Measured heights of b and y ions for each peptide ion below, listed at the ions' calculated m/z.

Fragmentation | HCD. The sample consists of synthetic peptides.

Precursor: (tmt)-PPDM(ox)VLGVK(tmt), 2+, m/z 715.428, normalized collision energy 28
-----
327.223	6 b1+
376.276	42 y1+
475.344	7 y2+
532.366	27 y3+
539.303	100 b3+
645.450	18 y4+
686.338	3 b4+
744.518	7 y5+
785.406	5 b5+
891.553	29 y6+
898.491	6 b6+
955.512	4 b7+
1054.580	7 b8+
1103.633	12 y8+
-----

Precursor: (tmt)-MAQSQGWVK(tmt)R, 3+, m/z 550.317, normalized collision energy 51
-----
175.119	100 y1+
316.226	3 y3++
361.211	82 b1+
432.248	87 b2+
437.777	2 y5++
501.806	1 y6++
532.377	2 y2+
545.322	2 y7++
560.306	57 b3+
609.351	1 y8++
644.870	1 y9++
647.338	22 b4+
775.397	14 b5+
817.525	2 y4+
832.418	22 b6+
874.546	5 y5+
1018.498	3 b7+
1089.637	4 y7+
-----

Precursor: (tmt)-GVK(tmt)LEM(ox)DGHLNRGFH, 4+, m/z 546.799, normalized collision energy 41
-----
156.077	100 y1+
287.192	4 b1+
303.145	5 y2+
360.167	8 y3+
372.201	5 y6++
372.263	21 b3++
386.260	10 b2+
428.805	26 b4++
440.730	8 y7++
469.241	11 y8++
493.326	36 b5++
624.357	9 b7++
630.311	30 y5+
652.868	8 b8++
743.395	41 y6+
880.454	6 y7+
937.475	5 y8+
1052.502	3 y9+
-----

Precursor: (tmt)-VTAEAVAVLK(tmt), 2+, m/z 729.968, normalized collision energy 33
-----
329.239	48 b1+
376.276	100 y1+
430.286	21 b2+
489.360	50 y2+
501.323	15 b3+
588.428	23 y3+
630.366	35 b4+
659.465	36 y4+
701.403	53 b5+
758.534	17 y5+
800.472	32 b6+
829.571	29 y6+
871.509	30 b7+
958.613	9 y7+
970.577	25 b8+
1029.651	13 y8+
1083.661	19 b9+
1130.698	33 y9+
-----

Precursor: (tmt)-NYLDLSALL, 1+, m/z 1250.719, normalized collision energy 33
-----
316.223	3 y3+
344.213	20 b1+
507.276	32 b2+
620.361	23 b3+
735.387	100 b4+
848.472	33 b5+
907.513	5 y8+
935.504	38 b6+
1006.541	39 b7+
1119.625	22 b8+
-----

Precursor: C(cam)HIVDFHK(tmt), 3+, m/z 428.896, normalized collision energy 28
-----
257.171	54 y2++
298.097	38 b2+
330.705	100 y3++
376.276	66 y1+
388.219	13 y4++
411.181	17 b3+
437.753	22 y5++
455.205	3 b7++
494.295	39 y6++
510.249	3 b4+
513.335	14 y2+
562.824	7 y7++
625.276	25 b5+
660.403	2 y3+
772.345	5 b6+
775.430	3 y4+
874.498	2 y5+
-----

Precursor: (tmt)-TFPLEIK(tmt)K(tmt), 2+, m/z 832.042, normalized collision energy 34
-----
331.218	80 b1+
376.276	35 y1+
478.286	100 b2+
488.334	6 y4++
575.339	2 b3+
593.402	60 y6++
644.407	18 b7++
666.936	49 y7++
688.423	12 b4+
733.534	29 y2+
817.466	35 b5+
846.618	30 y3+
930.550	14 b6+
975.660	15 y4+
1088.744	6 y5+
1185.797	79 y6+
1287.808	5 b7+
1332.865	24 y7+
-----